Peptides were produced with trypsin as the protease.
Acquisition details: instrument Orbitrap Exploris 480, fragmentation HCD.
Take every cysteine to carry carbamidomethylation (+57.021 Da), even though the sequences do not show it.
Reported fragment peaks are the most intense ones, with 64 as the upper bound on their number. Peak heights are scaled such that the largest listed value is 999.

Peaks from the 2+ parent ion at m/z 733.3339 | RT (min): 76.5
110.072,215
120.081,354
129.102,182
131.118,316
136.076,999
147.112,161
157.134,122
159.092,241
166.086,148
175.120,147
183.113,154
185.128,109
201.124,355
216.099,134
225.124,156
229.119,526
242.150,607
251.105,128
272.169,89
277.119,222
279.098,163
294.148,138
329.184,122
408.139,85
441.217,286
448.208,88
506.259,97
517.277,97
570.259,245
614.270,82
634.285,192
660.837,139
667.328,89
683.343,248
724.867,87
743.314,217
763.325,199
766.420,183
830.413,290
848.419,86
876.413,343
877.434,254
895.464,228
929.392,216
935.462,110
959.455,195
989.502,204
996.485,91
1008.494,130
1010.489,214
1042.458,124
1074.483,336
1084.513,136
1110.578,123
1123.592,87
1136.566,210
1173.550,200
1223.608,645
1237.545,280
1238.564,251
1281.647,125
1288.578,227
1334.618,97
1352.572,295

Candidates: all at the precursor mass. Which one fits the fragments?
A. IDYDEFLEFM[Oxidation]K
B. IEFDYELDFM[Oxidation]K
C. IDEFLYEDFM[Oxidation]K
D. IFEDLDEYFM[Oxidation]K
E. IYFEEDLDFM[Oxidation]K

Selected: A, IDYDEFLEFM[Oxidation]K. Matches among the b and y ions: 11 for A, 4 for B, 6 for C, 4 for D and 5 for E.

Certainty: very high
What each peak is:
m/z 120.08: imm F
m/z 129.10: y1-H2O
m/z 136.08: imm Y
m/z 147.11: y1
m/z 201.12: a2
m/z 229.12: b2
m/z 277.12: y2-NH3
m/z 294.15: y2
m/z 408.14: int(YDE)
m/z 441.22: y3
m/z 506.26: y4-CH4SO
m/z 570.26: y4
m/z 683.34: y5
m/z 830.41: y6
m/z 959.46: y7
m/z 1010.49: y8-CH4SO
m/z 1074.48: y8
m/z 1173.55: y9-CH4SO
m/z 1237.55: y9
m/z 1288.58: y10-CH4SO
m/z 1352.57: y10
Probably mixed in: IQSFILEWDEGK (2+, m/z 732.87): b2 242.15, b3 329.18, y5 634.29, y6 763.33, y7 876.41, y9 1136.57